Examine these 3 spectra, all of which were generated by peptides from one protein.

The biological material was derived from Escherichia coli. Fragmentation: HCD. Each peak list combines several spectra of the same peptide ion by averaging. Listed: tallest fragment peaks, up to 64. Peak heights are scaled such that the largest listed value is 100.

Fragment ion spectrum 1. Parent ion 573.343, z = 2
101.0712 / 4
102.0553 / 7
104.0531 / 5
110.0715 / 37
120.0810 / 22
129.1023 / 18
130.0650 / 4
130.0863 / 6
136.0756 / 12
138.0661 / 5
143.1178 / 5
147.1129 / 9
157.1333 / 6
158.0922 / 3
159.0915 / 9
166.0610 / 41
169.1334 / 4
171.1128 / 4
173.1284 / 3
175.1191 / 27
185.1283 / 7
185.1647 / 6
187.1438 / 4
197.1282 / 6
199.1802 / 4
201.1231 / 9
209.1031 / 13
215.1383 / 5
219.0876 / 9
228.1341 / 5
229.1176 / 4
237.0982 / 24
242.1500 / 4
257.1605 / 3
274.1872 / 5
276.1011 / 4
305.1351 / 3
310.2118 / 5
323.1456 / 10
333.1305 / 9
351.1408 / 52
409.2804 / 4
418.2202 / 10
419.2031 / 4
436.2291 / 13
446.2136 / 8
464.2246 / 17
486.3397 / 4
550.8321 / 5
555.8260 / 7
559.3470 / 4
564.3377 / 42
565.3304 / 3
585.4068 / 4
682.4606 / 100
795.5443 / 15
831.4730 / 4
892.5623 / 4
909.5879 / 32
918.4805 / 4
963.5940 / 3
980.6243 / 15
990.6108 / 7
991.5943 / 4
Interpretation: (fo)-HANLPVLVVR [0.99]
Assigned peaks:
110.0715 imm H
138.0661 a1
158.0922 y1-NH3
166.0610 b1
169.1334 int. PV-CO
175.1191 y1
197.1282 int. PV
209.1031 a2
219.0876 b2-H2O
228.1341 int. NL
237.0982 b2
257.1605 y2-NH3
274.1872 y2
310.2118 int. LPV
323.1456 a3
333.1305 b3-H2O
351.1408 b3
409.2804 int. PVLV
436.2291 a4
446.2136 b4-H2O
464.2246 b4
486.3397 y4
564.3377 p-H2O++
585.4068 y5
682.4606 y6
795.5443 y7
892.5623 y8-NH3
909.5879 y8
963.5940 y9-NH3
980.6243 y9

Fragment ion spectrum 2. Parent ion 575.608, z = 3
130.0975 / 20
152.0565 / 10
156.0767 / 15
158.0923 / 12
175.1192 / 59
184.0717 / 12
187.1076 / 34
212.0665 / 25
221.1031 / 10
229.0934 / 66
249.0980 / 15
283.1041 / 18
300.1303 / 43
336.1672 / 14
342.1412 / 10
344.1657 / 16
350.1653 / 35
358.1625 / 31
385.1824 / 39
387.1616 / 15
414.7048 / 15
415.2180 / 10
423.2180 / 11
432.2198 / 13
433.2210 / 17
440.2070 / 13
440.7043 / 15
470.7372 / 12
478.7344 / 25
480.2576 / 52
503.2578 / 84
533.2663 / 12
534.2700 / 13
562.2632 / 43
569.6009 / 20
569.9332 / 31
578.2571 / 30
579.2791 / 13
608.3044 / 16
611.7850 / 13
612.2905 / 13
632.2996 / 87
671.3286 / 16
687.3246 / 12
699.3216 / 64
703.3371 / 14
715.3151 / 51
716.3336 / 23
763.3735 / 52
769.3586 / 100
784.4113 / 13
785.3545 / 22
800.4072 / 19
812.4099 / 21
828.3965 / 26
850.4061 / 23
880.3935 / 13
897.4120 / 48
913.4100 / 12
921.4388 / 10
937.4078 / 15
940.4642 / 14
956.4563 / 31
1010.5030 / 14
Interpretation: RFEEHL(ox)QHEAQER [0.99]
Assigned peaks:
158.0923 y1-NH3
175.1192 y1
350.1653 b5++
385.1824 y6++
414.7048 b6++
432.2198 y3
433.2210 b3
440.2070 y7-H2O++
440.7043 y7-NH3++
478.7344 b7++
503.2578 y4
534.2700 a4
562.2632 b4
569.6009 p-H2O+++
569.9332 p-NH3+++
611.7850 b9++
612.2905 b9++ isotope
632.2996 y5
671.3286 a5
699.3216 b5
769.3586 y6
800.4072 a6
828.3965 b6
880.3935 y7-NH3
897.4120 y7
956.4563 b7

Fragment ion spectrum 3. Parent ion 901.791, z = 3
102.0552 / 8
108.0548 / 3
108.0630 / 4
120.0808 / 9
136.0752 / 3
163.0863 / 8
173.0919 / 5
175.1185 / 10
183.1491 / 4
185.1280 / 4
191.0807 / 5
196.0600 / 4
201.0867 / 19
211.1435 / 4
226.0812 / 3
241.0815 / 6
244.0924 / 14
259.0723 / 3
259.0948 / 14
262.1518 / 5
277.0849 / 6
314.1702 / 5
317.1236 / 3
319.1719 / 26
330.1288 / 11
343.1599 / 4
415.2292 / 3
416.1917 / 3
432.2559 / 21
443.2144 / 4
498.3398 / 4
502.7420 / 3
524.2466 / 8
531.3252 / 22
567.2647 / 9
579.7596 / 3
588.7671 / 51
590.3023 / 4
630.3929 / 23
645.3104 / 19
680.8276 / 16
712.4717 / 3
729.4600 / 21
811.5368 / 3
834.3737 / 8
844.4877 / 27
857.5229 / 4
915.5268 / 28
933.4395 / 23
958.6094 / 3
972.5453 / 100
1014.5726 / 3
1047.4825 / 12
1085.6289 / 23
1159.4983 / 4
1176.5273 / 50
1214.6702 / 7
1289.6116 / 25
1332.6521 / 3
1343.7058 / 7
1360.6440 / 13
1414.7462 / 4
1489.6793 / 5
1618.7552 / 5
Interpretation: (carb)-FGSVRDEVNELAEELGADVVVIGSR [0.99]
Assigned peaks:
102.0552 imm E
120.0808 imm F
163.0863 a1
173.0919 int. AE-CO
175.1185 y1
185.1280 int. LA
191.0807 b1
201.0867 int. AE
226.0812 int. NE-H2O
241.0815 int. EE-H2O
244.0924 int. NE
259.0948 int. EE
262.1518 y2
314.1702 int. ELA
317.1236 b3-H2O
319.1719 y3
330.1288 int. AEE
343.1599 int. EVN
415.2292 y4-NH3
416.1917 b4-H2O
432.2559 y4
443.2144 int. ELAE
524.2466 b9++
531.3252 y5
579.7596 b10-H2O++
588.7671 b10++
590.3023 b5
630.3929 y6
645.3104 b11++
680.8276 b12++
729.4600 y7
834.3737 b7
844.4877 y8
915.5268 y9
933.4395 b8
972.5453 y10
1047.4825 b9
1085.6289 y11
1159.4983 b10-NH3
1176.5273 b10
1214.6702 y12
1289.6116 b11
1332.6521 a12
1343.7058 y13
1360.6440 b12
1414.7462 y14
1489.6793 b13

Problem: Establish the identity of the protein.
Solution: Universal stress protein UP12 (uspG, P39177).

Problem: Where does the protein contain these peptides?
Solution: RFEEHLQHEAQER (57-69), FGSVRDEVNELAEELGADVVVIGSR (90-114), HANLPVLVVR (133-142).

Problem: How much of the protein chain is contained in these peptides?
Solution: Residues covered: 48; residues in the protein: 142; coverage: 34%.